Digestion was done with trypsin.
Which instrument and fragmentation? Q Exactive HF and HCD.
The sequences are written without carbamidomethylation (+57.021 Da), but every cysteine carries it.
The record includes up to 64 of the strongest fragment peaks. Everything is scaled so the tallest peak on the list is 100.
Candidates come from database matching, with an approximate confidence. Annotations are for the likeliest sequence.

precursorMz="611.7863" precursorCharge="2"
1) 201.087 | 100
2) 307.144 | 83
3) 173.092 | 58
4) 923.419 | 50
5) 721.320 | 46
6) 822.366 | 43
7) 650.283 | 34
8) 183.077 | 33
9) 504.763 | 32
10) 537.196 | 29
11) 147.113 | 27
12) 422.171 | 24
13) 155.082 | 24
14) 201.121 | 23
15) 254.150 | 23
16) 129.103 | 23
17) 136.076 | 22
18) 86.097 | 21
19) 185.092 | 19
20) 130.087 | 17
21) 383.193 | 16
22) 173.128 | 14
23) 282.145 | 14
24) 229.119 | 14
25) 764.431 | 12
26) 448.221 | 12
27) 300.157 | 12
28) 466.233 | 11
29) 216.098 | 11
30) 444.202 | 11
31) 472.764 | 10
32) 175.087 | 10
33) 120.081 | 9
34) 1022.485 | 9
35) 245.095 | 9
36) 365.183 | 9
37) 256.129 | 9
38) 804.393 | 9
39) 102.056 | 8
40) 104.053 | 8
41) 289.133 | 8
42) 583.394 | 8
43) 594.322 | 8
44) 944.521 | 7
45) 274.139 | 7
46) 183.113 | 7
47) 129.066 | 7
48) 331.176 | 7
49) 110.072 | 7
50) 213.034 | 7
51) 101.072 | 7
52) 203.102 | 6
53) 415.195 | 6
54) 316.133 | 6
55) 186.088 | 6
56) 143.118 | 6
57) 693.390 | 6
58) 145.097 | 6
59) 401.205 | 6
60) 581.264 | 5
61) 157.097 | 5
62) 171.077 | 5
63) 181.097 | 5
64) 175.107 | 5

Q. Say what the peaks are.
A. y1+ +K (147.113), y2+ +C (307.144), y3+ +D (422.171), y4+ +D (537.196), y5+ +L (650.283), y6+ +A (721.320), y7+ +T (822.366), y8+ +T (923.419), y9+ +V (1022.485), b2+ +EA (201.087), b3+ +V (300.157), b4+ +T (401.205), y1-H2O+ (129.103), y1-NH3+ (130.087), y2-H2O+ (289.133), b2-H2O+ (183.077), b3-H2O+ (282.145), b4-H2O+ (383.193), a1+ (102.056), a2+ (173.092), TT-CO internal (175.107), TT-H2O internal (185.092), TT internal (203.102), LD internal (229.119), TTA-H2O internal (256.129), TTA internal (274.139), imm L/I (86.097)

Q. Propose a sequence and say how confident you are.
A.
  EAVTTALDDCK 0.99